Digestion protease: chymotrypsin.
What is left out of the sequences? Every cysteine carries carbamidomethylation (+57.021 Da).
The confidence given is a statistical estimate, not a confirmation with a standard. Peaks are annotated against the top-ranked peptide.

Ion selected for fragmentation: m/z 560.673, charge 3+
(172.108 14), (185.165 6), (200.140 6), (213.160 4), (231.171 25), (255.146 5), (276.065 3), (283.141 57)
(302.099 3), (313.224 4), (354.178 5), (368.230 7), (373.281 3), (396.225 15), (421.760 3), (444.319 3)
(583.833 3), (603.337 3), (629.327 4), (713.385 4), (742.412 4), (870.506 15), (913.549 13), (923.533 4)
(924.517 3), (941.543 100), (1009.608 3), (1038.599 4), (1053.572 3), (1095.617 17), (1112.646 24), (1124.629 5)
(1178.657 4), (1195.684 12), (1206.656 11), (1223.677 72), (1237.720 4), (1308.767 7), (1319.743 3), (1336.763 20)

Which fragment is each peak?
231.171 y2 +VL, 200.140 b2 +KA, 313.224 b3 +L, 870.506 b8, 941.543 b9 +A, 1038.599 b10 +P, 1095.617 b11 +G, 1223.677 b12 +Q, 1336.763 b13 +I, 213.160 y2-H2O, 923.533 b9-H2O, 924.517 b9-NH3, 1206.656 b12-NH3, 603.337 b12-H2O²⁺, 1319.743 b13-NH3, 913.549 a9, 1195.684 a12, 1308.767 a13, 283.141 internal PGQ, 354.178 internal APGQ, 396.225 internal PGQI

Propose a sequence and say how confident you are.
KALKESNVAPGQIIVL
Chance of being right: 99%
Not ruled out: none in contention

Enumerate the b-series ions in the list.
b2, b3, b8, b9, b10, b11, b12 and b13.